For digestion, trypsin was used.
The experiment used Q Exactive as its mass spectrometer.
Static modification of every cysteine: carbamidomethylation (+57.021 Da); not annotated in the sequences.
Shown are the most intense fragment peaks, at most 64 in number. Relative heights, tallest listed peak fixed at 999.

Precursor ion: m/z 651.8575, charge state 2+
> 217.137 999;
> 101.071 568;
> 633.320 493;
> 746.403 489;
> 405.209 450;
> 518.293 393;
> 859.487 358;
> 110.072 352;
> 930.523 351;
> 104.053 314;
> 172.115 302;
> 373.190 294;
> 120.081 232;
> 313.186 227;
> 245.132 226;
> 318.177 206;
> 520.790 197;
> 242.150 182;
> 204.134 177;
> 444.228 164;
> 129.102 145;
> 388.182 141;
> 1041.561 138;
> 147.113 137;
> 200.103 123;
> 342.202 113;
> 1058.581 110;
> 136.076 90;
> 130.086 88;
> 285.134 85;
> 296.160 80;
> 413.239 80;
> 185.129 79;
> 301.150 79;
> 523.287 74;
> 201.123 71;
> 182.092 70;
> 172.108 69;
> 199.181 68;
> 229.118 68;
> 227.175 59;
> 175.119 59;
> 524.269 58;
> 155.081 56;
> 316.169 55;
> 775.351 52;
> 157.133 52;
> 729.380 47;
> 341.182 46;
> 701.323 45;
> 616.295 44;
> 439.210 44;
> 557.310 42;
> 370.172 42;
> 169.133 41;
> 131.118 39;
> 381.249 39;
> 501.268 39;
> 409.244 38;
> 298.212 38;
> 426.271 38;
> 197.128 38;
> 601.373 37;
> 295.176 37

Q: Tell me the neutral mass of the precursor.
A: 1301.700 Da; that is (m/z − 1.00728) times 2.

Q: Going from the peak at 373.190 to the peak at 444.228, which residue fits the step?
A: The residue matching the gap of 71.038 is alanine (A), residue mass 71.037.

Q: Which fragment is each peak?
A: Imm-Q 101.071, Imm-M 104.053, y1-H2O 129.102, y1-NH3 130.086, y1 147.113, internal AL-CO 157.133, internal QA-CO 172.108, internal AL 185.129, internal LL-CO 199.181, internal QA 200.103, internal IS 201.123, y2 204.134, a2 217.137, internal LL 227.175, internal LD 229.118, internal LQ 242.150, b2 245.132, internal ALL 298.212, y3-NH3 301.150, internal LQA 313.186, y3 318.177, internal LLD 342.202, b3 373.190, y4-NH3 388.182, y4 405.209, internal ALLD 413.239, internal LQAL 426.271, b4 444.228, y5-NH3 501.268, y5 518.293, y10-H2O++ 520.790, b5 557.310, y6-NH3 616.295, y6 633.320, y7-NH3 729.380, y7 746.403, y8 859.487, y9 930.523, y10-NH3 1041.561, y10 1058.581

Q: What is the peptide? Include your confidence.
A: MLQALLDISNGK
P(correct): 0.99
Could also be: none